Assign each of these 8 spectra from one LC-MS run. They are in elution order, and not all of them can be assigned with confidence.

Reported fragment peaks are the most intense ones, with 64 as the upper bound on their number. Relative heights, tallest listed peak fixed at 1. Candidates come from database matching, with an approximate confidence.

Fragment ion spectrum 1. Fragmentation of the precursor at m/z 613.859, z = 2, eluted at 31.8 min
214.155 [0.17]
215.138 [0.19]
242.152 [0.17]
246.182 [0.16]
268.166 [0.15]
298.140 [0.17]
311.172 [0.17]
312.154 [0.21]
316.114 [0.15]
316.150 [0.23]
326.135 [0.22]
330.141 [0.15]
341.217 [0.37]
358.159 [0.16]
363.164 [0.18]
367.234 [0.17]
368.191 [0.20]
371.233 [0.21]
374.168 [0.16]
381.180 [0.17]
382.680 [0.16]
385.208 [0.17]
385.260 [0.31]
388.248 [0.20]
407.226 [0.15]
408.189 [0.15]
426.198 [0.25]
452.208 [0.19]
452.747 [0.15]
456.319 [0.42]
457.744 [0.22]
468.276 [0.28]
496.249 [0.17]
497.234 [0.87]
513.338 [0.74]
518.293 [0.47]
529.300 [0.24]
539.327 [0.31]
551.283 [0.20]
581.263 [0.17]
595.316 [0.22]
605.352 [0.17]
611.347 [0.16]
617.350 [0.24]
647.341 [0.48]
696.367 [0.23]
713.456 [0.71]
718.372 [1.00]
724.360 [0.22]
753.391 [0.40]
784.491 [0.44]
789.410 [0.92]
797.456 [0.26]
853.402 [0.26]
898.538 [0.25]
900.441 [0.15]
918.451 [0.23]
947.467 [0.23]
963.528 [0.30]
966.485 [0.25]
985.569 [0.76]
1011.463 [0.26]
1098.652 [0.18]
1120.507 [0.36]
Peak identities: 246.182 is y2 +VK | 456.319 is y4 +PI | 513.338 is y5 +G | 713.456 is y7 +VT | 784.491 is y8 +A | 898.538 is y9 +N | 985.569 is y10 +S | 1098.652 is y11 +L | 242.152 is b2 +QL | 311.172 is b3-H2O | 312.154 is b3-NH3 | 426.198 is b4-NH3 | 496.249 is b5-H2O | 497.234 is b5-NH3 | 595.316 is b6-H2O | 696.367 is b7-H2O | 753.391 is b8-H2O | 963.528 is b10-H2O | 214.155 is a2 | 605.352 is precursor-NH3²⁺ | 268.166 is internal-GPI | 367.234 is internal-GPIV
Candidates, best first:
- QLSNAVTGPIVK	99%
Theoretical neutral mass: 1225.7030 Da
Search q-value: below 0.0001
Residues the ladder does not order: V6-T7, P9-I10, V11-K12

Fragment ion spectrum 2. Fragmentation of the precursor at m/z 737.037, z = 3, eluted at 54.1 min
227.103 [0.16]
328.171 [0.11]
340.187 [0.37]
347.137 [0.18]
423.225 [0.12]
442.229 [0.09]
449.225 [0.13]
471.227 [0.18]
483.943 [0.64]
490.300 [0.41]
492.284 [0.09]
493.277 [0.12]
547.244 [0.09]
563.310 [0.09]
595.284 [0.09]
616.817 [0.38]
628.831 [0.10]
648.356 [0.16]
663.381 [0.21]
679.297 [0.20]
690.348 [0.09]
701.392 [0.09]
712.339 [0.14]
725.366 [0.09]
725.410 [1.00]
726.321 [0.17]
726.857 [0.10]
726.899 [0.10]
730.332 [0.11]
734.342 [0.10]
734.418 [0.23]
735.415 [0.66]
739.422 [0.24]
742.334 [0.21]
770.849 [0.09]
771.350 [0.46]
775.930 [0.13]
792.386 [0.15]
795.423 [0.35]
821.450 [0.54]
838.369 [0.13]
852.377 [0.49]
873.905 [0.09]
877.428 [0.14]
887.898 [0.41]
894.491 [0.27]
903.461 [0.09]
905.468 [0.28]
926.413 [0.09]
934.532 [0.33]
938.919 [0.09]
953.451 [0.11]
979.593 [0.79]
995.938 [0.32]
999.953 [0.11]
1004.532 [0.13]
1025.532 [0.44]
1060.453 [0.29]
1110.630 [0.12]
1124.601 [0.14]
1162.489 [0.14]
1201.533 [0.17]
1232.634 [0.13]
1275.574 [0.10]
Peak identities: 493.277 is y5 | 663.381 is y7 +VA | 734.418 is y8 +A | 821.450 is y9 +S | 934.532 is y10 +L | 905.468 is y19²⁺ | 1162.489 is b13 | 1275.574 is b14 +I | 730.332 is b8-H2O
Candidates, best first:
- GDGLGPHNANDGGILSAVAAAGFK	90%
Theoretical neutral mass: 2208.0923 Da
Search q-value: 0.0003
Residues the ladder does not order: G1-G5, P6-G13, V18-A19, A20-K24

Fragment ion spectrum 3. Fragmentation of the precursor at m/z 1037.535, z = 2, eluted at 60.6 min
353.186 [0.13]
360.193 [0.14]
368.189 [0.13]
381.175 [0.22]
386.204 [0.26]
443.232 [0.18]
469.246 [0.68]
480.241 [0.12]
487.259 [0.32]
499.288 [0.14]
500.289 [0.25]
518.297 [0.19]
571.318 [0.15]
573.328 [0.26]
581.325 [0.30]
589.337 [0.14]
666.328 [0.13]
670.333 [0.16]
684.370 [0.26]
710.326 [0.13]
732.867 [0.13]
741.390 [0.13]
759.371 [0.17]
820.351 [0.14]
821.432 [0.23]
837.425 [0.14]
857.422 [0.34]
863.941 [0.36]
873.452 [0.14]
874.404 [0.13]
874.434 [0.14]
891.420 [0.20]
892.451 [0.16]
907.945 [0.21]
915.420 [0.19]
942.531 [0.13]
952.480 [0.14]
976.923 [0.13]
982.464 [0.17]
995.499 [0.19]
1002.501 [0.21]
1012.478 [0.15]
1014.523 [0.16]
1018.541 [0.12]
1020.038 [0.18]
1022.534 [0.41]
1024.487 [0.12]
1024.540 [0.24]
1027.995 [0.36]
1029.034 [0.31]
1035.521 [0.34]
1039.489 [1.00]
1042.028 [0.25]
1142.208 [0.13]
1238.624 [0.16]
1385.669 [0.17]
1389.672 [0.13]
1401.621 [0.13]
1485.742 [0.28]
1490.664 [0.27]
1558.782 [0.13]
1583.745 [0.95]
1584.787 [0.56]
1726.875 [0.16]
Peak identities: 684.370 is y5 | 821.432 is y6 +H | 1485.742 is y12 | 1726.875 is y15 +GIA | 863.941 is y15²⁺ | 518.297 is b5 | 589.337 is b6 +A | 952.480 is b9 +TFD | 907.945 is b16²⁺ | 1018.541 is y8-NH3 | 500.289 is b5-H2O | 571.318 is b6-H2O | 1029.034 is precursor-NH3²⁺
Candidates, best first:
- TFVGIATFDSTIHFYNLK	90%
Theoretical neutral mass: 2073.0571 Da
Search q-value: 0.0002
Residues the ladder does not order: T1-V3, G4-I5, T7-D9, S10-I12, F14-N16, L17-K18

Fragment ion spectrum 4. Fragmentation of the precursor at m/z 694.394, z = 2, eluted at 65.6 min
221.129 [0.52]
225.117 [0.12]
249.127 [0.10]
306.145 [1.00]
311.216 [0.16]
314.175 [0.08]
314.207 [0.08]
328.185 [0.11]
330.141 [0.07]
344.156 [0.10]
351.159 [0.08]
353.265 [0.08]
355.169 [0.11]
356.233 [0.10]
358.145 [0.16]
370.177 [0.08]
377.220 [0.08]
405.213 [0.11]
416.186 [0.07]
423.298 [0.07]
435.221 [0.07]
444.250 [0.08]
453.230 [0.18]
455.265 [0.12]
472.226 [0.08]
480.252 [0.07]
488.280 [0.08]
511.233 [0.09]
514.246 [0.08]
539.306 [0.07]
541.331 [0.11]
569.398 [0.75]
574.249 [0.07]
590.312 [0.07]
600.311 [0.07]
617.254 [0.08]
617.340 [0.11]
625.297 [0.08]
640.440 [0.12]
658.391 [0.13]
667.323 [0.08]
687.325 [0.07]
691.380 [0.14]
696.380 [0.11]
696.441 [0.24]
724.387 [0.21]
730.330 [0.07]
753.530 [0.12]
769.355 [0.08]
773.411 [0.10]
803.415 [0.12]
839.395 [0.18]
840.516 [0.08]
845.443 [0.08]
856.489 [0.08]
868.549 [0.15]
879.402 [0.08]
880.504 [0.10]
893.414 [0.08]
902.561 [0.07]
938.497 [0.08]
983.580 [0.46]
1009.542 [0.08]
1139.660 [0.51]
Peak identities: 569.398 is y5 | 640.440 is y6 +A | 753.530 is y7 +L | 868.549 is y8 +D | 983.580 is y9 +D | 1139.660 is y11 +GV | 249.127 is b2 +TF | 306.145 is b3 +G | 405.213 is b4 +V | 617.254 is b6-H2O | 730.330 is b7-H2O | 221.129 is a2 | 377.220 is a4 | 423.298 is internal-PLVL
Candidates, best first:
- TFGVDDLAPLVLK	99%
Theoretical neutral mass: 1386.7759 Da
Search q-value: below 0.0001
Residues the ladder does not order: T1-F2, P9-K13

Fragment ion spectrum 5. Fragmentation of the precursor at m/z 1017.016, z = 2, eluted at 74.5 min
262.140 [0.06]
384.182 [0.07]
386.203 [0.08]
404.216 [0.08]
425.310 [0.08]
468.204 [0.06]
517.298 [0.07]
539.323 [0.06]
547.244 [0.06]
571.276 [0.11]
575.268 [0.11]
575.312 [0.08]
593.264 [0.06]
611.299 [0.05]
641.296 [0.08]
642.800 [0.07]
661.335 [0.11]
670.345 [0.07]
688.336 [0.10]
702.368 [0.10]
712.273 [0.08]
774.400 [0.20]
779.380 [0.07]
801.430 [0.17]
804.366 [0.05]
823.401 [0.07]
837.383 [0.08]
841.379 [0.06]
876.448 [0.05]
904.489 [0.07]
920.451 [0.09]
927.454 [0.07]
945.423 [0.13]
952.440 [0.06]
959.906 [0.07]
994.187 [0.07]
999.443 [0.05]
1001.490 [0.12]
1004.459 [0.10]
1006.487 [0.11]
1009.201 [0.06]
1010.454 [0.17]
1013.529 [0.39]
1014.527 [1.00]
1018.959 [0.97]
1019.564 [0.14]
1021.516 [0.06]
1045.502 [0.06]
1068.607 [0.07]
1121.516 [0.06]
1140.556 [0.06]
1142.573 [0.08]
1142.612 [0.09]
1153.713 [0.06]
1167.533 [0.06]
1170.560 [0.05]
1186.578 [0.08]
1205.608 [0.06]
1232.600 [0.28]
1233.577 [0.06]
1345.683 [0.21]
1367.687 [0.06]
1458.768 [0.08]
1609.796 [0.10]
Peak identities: 404.216 is y3 +EQK | 517.298 is y4 +L | 774.400 is y6 +QE | 1232.600 is y10 | 1345.683 is y11 +I | 1458.768 is y12 +L | 575.268 is b6 | 801.430 is b8 +LI | 1045.502 is b10 +DE | 386.203 is y3-H2O | 670.345 is b7-H2O
Candidates, best first:
- VSSTEALIDELTQELEQK	90%
Theoretical neutral mass: 2032.0212 Da
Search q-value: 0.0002
Residues the ladder does not order: V1-A6, D9-E10, L11-T12, Q13-E14, E16-K18

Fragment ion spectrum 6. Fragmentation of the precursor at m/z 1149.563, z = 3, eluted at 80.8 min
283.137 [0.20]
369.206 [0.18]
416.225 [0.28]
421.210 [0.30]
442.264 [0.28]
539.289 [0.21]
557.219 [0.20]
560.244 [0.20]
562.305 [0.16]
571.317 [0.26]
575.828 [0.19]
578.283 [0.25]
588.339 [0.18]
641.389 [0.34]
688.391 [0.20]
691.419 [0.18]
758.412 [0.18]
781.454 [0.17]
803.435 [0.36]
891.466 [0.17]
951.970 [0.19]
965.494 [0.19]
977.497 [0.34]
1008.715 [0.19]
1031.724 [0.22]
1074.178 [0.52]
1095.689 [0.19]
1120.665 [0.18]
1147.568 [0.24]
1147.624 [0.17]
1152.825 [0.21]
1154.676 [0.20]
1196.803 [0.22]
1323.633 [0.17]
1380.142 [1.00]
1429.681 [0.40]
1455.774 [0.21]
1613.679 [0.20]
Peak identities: 1380.142 is y25²⁺ | 1429.681 is y26²⁺ +V | 1074.178 is y29³⁺ +QSF | 442.264 is b4 | 688.391 is b6 +FV | 803.435 is b7 +D | 977.497 is b9 +SS | 571.317 is b5-H2O
Candidates, best first:
- LLQSFVDSSGDIVSLFSGLDYSSEHNLVDFR	60%
- other	40%

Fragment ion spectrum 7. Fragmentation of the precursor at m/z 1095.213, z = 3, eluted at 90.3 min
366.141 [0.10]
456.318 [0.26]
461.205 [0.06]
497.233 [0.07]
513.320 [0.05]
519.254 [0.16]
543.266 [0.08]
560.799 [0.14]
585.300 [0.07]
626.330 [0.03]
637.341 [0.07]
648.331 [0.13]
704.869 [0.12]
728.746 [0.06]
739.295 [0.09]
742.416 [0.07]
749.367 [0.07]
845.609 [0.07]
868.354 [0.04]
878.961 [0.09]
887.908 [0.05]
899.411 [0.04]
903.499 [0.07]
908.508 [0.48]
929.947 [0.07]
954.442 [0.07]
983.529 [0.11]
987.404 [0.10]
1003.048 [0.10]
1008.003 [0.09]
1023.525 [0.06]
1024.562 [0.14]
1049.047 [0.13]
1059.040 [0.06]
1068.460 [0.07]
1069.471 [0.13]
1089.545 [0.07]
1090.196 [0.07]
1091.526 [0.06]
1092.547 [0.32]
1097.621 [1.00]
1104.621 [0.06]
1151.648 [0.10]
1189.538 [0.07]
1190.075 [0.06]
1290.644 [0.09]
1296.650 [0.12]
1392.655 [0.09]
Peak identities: 456.318 is y4 | 908.508 is y8 | 1023.525 is y9 +D | 648.331 is y12²⁺ +GTN | 704.869 is y13²⁺ +I | 983.529 is y18²⁺ | 1049.047 is y19²⁺ +M | 739.295 is b6 | 987.404 is b8 +FT | 868.354 is b7-H2O | 1068.460 is b9-H2O | 1089.545 is precursor-NH3³⁺
Candidates, best first:
- MDYLSEFTVTMPILSFIGTNDPPEEPIVK	90%
Theoretical neutral mass: 3282.6080 Da
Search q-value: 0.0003
Residues the ladder does not order: M1-E6, F7-T8, V9-T10, P12-F16, G18-N20, P22-E25, P26-K29

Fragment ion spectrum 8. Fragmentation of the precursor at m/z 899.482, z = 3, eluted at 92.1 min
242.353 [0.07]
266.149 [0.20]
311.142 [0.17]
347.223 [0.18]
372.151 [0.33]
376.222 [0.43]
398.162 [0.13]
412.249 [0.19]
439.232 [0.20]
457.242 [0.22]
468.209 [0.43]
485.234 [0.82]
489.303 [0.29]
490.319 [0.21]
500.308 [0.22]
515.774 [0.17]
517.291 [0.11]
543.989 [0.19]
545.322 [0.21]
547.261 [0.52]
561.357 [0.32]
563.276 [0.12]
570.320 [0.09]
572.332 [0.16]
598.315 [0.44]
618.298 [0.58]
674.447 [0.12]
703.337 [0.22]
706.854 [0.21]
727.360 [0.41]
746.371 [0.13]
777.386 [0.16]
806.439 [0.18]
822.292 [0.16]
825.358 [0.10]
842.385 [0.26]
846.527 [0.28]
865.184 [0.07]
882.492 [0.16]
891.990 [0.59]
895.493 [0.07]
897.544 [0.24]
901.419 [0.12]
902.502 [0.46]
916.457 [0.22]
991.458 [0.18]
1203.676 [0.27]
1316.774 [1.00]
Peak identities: 547.261 is y5 | 618.298 is y6 +A | 916.457 is y9 +GLQ | 376.222 is b3 +VYL | 489.303 is b4 +L
Candidates, best first:
- VYLLPEFQFVQVFVAGLQAPSMGR	90%
Theoretical neutral mass: 2695.4196 Da
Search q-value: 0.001
Residues the ladder does not order: V1-L3, P5-A15, G16-Q18, P20-R24

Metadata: The specimen is from Arabidopsis thaliana. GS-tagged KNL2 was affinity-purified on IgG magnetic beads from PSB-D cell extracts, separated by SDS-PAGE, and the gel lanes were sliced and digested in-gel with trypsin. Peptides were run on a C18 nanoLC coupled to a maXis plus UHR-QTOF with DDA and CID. The proteins underwent trypsin digestion. The instrument used was maXis.